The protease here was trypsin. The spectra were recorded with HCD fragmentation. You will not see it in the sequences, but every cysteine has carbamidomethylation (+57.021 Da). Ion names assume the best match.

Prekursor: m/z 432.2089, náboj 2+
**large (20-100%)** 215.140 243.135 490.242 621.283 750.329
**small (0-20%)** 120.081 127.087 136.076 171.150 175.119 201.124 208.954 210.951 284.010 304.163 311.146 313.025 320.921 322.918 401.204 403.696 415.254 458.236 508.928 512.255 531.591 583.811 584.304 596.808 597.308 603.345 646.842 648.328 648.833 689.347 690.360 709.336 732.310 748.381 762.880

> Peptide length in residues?
Its length is 6 residues.

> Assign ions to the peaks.
  175.119 y1
  215.140 a2
  243.135 b2
  304.163 y2
  311.146 y4^2
  490.242 y3
  621.283 y4
  732.310 y5-H2O
  750.329 y5

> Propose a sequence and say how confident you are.
LEMWER (0.98)

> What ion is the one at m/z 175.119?
m/z 175.119 is y1: the last residue (R), charge 1+.

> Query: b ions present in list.
b2.